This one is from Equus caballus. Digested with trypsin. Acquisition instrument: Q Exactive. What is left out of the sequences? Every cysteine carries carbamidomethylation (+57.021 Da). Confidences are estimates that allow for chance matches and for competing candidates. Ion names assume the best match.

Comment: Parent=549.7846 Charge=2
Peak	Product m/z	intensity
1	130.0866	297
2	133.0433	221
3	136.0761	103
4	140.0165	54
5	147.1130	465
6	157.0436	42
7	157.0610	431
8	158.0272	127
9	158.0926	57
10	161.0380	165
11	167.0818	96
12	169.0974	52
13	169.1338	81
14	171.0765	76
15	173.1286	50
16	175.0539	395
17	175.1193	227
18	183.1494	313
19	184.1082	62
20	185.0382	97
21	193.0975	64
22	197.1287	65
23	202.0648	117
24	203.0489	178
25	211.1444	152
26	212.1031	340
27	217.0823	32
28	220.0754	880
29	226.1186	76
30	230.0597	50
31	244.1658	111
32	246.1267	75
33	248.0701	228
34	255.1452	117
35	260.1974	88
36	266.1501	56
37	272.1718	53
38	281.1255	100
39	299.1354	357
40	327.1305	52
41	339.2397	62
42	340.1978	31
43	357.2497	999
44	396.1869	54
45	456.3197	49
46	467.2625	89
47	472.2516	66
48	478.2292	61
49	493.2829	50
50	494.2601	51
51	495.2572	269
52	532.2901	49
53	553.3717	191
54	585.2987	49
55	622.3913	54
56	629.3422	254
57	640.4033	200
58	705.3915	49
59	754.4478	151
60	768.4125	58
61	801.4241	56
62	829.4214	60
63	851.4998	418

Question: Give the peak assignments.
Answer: 147.1130 y1+ +K, 260.1974 y2+ +I, 357.2497 y3+ +P, 456.3197 y4+ +V, 553.3717 y5+ +P, 640.4033 y6+ +S, 754.4478 y7+ +N, 851.4998 y8+ +P, 248.0701 b2+ +CS, 130.0866 y1-NH3+, 339.2397 y3-H2O+, 622.3913 y6-H2O+, 230.0597 b2-H2O+, 133.0433 a1+, 220.0754 a2+, 169.1338 internal PV-CO, 183.1494 internal PI-CO, 184.1082 internal PN-CO, 197.1287 internal PV, 211.1444 internal PI, 212.1031 internal PN, 281.1255 internal SPN-H2O, 299.1354 internal SPN, 396.1869 internal PNSP, 495.2572 internal PNSPV

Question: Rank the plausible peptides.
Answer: CSPNSPVPIK - 0.99